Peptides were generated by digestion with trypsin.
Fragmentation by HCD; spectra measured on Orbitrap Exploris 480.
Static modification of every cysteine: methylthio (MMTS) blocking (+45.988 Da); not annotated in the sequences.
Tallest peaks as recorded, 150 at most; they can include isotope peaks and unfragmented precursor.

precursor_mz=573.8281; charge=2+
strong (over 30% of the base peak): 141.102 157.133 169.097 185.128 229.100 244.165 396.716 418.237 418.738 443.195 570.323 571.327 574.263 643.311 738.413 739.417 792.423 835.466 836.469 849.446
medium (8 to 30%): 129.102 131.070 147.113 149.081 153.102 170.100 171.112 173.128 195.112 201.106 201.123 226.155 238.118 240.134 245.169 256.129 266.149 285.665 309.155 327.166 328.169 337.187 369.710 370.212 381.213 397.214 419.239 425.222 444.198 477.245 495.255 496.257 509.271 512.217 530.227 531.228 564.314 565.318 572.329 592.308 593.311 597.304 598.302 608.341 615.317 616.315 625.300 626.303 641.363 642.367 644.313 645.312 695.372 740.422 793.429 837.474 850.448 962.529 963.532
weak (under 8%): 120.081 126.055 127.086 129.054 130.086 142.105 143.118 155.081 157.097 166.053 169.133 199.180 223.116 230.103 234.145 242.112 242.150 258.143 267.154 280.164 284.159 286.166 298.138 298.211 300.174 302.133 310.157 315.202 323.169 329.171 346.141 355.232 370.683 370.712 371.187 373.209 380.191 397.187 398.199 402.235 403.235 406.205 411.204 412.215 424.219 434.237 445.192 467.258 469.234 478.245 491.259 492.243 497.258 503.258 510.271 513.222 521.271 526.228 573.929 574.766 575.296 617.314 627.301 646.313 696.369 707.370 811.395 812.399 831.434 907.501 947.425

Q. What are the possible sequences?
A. ALIGPSVQFSK (confidence 0.99)

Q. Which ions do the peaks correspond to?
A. imm F = 120.081; y1-H2O = 129.102; y1-NH3 = 130.086; y1 = 147.113; a2 = 157.133; b2 = 185.128; y2 = 234.145; internal-GPS = 242.112; internal-PSV-H2O = 266.149; internal-PSV-H2O M+1 = 267.154; internal-PSV = 284.159; b3 = 298.211; b4 = 355.232; y3 = 381.213; y7^2+ = 396.716; y7^2+ M+1 = 397.214; internal-PSVQ = 412.215; y8^2+ = 425.222; y4-H2O = 491.259; y4-NH3 = 492.243; y4 = 509.271; y4 M+1 = 510.271; y5 = 608.341; y6 = 695.372; y7 = 792.423; y7 M+1 = 793.429; y8-H2O = 831.434; y8 = 849.446; y8 M+1 = 850.448; y9 = 962.529; y9 M+1 = 963.532

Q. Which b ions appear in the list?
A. b2, b3 and b4.